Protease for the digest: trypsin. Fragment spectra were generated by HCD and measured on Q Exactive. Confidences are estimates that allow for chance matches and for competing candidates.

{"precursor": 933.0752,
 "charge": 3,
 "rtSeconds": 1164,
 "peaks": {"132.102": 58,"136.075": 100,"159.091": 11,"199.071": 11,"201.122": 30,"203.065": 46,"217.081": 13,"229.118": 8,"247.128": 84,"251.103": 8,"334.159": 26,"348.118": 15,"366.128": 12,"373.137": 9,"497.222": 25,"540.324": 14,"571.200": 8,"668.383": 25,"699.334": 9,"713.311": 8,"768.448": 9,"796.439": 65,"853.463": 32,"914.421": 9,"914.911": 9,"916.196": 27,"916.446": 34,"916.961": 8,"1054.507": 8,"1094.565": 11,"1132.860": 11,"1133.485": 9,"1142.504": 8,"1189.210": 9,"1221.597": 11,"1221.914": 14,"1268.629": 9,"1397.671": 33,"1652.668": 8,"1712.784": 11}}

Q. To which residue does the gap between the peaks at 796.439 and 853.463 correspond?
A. The spacing comes out at 57.024. That corresponds to glycine (G), residue mass 57.021.

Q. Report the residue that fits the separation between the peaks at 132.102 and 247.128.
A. The separation is 115.026, consistent with aspartate (D) at residue mass 115.027.

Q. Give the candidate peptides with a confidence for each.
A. {"GRVGGLGAQGPSGSSEWEDEQSEYSDI": "high, 99%"}

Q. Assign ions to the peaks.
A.
y1 132.10
y2 247.13
y3 334.16
y4 497.22
b6 540.32
b8 668.38
b9 796.44
b10 853.46
b13 1094.57
b15 1268.63
b16 1397.67
b16++ 699.33
b18 1712.78
b19++ 914.42
y2-H2O 229.12
a9 768.45
SE-H2O internal 199.07
SD internal 203.07
SE internal 217.08
YS internal 251.10
YSD-H2O internal 348.12
YSD internal 366.13
DEQ internal 373.14
immonium Y 136.08
immonium W 159.09